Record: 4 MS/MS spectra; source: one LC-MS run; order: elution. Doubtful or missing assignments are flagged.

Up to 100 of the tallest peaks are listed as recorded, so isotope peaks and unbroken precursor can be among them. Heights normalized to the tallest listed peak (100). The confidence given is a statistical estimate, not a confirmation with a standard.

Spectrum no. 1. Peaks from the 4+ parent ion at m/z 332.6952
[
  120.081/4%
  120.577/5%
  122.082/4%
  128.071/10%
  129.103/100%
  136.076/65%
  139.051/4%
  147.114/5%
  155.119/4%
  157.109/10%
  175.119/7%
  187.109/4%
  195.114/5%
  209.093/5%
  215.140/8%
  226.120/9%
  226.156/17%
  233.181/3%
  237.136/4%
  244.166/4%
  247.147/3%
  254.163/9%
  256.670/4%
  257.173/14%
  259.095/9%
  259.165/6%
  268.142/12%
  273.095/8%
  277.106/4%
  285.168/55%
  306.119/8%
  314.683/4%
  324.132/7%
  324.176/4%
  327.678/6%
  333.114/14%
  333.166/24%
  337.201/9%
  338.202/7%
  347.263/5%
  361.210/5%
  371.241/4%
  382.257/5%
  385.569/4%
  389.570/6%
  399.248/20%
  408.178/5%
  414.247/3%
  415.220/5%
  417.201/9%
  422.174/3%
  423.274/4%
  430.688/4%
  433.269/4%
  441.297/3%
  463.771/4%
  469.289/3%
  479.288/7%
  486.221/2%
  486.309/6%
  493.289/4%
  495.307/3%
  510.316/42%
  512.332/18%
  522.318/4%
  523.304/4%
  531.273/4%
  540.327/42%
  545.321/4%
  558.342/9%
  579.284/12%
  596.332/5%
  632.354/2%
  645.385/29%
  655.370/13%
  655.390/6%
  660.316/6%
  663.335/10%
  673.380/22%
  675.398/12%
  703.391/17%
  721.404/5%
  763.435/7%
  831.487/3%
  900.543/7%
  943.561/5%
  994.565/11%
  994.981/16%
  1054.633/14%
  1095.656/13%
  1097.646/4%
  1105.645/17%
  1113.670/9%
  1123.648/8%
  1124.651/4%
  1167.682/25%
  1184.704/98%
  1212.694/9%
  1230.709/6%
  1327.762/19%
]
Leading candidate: RQPKYPRKSAP [very strong, 99%]
Molecular formula: C59H98N20O15
Mass error: -0.3 ppm
Intensity explained: 43%
Fragment annotation:
1184.704	a10
136.076	imm(Y)
285.168	b2
510.316	b4
540.327	y5-H2O
645.385	a5
673.380	b5
1327.762	parent
1054.633	b8
257.173	a2
655.370	b5-H2O
268.142	b2-NH3
558.342	y5
1212.694	b10
1123.648	b9-H2O
655.390	y6
382.257	int PRK
545.321	int KYPR
187.109	y2
493.289	b4-NH3
463.771	b7^2+
1124.651	b9-H2O 13C
247.147	b4-NH3^2+
469.289	int PRKS

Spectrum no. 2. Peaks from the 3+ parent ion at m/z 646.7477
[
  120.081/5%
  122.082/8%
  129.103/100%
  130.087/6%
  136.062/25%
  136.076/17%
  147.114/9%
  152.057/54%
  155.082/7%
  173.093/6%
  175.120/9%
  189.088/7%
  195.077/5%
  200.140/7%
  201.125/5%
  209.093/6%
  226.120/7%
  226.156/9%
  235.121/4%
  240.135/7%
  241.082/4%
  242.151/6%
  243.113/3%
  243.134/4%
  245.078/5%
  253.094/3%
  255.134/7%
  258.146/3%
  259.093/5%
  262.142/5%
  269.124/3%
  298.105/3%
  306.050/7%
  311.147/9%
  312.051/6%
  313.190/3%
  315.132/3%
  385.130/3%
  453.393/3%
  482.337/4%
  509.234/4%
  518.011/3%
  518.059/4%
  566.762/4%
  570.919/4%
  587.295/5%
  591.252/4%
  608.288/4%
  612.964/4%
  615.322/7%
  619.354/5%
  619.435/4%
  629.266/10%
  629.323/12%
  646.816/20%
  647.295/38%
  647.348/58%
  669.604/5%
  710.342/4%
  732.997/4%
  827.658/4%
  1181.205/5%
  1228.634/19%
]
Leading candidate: no reliable match

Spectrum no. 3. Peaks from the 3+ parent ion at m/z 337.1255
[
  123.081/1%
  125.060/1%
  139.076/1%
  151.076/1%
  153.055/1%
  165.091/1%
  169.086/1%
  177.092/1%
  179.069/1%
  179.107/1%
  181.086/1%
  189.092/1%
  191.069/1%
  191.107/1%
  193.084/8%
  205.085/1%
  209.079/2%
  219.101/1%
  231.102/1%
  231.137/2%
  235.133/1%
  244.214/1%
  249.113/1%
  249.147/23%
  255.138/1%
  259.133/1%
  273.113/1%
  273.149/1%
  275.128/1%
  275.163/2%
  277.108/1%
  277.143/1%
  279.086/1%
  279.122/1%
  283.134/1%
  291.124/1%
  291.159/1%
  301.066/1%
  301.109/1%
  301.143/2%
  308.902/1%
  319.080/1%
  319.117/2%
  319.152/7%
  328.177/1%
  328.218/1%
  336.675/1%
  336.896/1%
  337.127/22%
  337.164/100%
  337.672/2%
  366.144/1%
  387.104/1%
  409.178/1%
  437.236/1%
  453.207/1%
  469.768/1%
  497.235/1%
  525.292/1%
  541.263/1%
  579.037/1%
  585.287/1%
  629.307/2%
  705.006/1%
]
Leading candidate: no confident match

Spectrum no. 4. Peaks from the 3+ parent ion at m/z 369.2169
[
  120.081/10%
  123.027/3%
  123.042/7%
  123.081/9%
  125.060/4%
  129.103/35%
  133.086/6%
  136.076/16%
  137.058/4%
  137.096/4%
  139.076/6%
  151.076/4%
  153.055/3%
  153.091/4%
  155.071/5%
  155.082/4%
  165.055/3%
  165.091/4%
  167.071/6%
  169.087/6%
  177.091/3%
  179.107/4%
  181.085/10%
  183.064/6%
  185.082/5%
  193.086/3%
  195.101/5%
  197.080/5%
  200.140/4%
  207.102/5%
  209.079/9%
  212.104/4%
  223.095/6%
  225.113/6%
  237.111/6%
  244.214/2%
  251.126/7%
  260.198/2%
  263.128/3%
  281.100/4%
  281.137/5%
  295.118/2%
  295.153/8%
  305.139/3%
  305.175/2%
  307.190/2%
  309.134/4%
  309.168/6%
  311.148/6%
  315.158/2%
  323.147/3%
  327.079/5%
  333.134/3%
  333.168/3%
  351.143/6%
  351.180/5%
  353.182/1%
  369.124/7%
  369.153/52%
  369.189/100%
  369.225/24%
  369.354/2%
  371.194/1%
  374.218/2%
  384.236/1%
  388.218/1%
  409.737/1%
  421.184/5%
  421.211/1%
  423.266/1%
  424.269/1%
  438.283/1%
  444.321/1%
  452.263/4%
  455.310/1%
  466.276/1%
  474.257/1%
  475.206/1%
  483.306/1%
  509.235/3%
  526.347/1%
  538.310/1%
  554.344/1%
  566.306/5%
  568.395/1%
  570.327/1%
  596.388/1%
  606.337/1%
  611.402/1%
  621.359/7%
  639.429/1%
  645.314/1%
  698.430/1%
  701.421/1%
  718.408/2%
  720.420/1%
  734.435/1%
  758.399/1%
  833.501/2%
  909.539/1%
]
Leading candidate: unassigned

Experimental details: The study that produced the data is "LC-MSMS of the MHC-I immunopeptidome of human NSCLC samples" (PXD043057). The sample comes from Homo sapiens. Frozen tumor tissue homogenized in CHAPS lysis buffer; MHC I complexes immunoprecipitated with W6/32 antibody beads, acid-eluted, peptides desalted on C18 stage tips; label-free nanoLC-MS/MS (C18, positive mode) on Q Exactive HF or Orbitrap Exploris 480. A protease was not used on the sample before the peptides were measured.